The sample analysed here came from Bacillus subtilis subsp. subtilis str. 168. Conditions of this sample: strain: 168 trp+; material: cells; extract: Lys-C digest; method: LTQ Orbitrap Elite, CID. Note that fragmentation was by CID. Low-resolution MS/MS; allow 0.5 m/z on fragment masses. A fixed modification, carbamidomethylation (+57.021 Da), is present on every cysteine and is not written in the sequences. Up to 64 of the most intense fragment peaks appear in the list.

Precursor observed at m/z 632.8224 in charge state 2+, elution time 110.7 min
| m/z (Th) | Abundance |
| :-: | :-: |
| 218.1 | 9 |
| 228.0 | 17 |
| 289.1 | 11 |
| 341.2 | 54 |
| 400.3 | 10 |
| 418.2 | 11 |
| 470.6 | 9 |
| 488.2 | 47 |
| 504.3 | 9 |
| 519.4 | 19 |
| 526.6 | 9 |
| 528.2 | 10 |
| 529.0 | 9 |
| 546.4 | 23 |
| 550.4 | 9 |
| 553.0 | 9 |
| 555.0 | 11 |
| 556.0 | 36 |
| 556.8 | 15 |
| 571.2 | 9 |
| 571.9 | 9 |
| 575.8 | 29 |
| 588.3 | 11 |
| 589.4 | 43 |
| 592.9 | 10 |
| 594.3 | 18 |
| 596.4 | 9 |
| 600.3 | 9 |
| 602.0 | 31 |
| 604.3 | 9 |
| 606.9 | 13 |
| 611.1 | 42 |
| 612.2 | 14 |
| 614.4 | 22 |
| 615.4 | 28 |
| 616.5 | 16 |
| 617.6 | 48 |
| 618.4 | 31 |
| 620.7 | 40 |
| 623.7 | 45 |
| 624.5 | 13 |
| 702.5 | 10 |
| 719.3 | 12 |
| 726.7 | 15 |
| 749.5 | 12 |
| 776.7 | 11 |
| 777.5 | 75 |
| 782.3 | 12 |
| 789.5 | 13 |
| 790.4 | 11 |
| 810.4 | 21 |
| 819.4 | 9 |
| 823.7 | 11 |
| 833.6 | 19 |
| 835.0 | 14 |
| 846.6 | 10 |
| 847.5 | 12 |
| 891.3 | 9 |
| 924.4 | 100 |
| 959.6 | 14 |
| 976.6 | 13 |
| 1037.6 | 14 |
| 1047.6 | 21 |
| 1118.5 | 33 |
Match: (carb)-ALLFCAQEAAK
ID confidence: probable
Other contenders: none found
Modifications: carbamylation on the N-terminus
Molecular formula: C55H89N15O17S
Calculated mass: 1263.6282 Da
Mass error: +1.7 ppm
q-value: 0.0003
Order not fixed by the main ion series: none
Ions assigned: y2 218.1 | b2 228.0 | y3 289.1 | b3 341.2 | y4-H2O 400.3 | y4 418.2 | b4 488.2 | y9(2+) 519.4 | y5 546.4 | y10(2+) 575.8 | y6 617.6 | precursor-H2O(2+) 623.7 | b6 719.3 | y7 777.5 | b7 847.5 | y8 924.4 | b8 976.6 | y9 1037.6 | b9 1047.6 | b10 1118.5